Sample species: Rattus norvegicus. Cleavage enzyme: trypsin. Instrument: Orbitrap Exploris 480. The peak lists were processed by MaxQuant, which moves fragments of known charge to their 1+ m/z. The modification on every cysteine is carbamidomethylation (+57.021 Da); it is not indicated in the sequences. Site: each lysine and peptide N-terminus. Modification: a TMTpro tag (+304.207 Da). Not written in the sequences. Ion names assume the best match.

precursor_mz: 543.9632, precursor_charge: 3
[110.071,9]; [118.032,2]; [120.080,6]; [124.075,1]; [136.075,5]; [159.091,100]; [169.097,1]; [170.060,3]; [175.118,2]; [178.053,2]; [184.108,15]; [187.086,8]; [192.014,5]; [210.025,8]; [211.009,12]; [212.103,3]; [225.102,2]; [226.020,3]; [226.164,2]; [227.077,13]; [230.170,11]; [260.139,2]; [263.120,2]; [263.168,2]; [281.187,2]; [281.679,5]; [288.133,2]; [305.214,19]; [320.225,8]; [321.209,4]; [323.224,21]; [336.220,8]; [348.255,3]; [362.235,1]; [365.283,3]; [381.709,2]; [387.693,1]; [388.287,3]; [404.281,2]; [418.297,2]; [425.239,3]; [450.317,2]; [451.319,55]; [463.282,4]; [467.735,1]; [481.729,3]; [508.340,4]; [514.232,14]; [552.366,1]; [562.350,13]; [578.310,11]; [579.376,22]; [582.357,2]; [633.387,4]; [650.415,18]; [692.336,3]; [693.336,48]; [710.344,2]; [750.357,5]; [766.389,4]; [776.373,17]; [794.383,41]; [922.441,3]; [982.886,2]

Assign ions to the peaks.
ion	m/z
imm W	159.091
y1++	226.164
internal TW-CO	260.139
y2-NH3++	281.679
internal TW	288.133
intact tag	305.214
b1	362.235
y1	451.319
b2	463.282
y2-NH3	562.350
b3	578.310
y2	579.376
y3-NH3	633.387
y3	650.415
b4	693.336
a5	766.389
b5-H2O	776.373
b5	794.383

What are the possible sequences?
GTDDTWAQK
How sure: 0.99
Other contenders: none found

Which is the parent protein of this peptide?
Unconventional myosin-Va (Myo5a, Q9QYF3), residues 518 to 526.